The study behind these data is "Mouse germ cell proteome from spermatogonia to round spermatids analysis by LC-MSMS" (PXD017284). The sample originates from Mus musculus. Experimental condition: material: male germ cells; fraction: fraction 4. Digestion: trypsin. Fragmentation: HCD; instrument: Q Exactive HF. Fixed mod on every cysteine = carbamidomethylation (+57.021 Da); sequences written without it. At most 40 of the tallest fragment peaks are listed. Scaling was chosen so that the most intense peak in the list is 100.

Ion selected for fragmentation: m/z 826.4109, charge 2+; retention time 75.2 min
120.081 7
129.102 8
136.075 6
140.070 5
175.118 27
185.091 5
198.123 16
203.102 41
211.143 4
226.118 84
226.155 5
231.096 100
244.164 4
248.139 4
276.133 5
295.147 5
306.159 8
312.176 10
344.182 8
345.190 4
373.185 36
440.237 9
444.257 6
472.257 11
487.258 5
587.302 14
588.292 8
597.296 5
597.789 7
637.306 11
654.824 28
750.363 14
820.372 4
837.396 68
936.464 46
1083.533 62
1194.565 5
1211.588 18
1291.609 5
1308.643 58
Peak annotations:
120.081 F immonium
136.075 Y immonium
175.118 y1
198.123 internal-PQ-CO
203.102 a2
211.143 internal-LP
226.118 internal-PQ
231.096 b2
248.139 internal-QF-CO
276.133 internal-QF
295.147 y2-NH3
312.176 y2
344.182 b3
373.185 internal-PQF
440.237 y3
472.257 internal-PQFV
587.302 y4
597.296 y9-H2O(2+)
597.789 y9-NH3(2+)
654.824 y10(2+)
750.363 y5
820.372 y6-NH3
837.396 y6
936.464 y7
1083.533 y8
1211.588 y9
1291.609 y10-NH3
1308.643 y10
Proposed sequence: TELPQFVSYFQHR
Match probability: 0.99
Competing matches: none in contention
Modifications: none
Elemental formula: C77H110N20O21
Theoretical neutral mass: 1650.8154 Da
Matched intensity: 91%
Backbone bonds with an ion: 11 of 12
Protein: Tubulin--tyrosine ligase-like protein 12 (Ttll12, Q3UDE2)
Species: Mus musculus
Observed mass: 1650.807 Da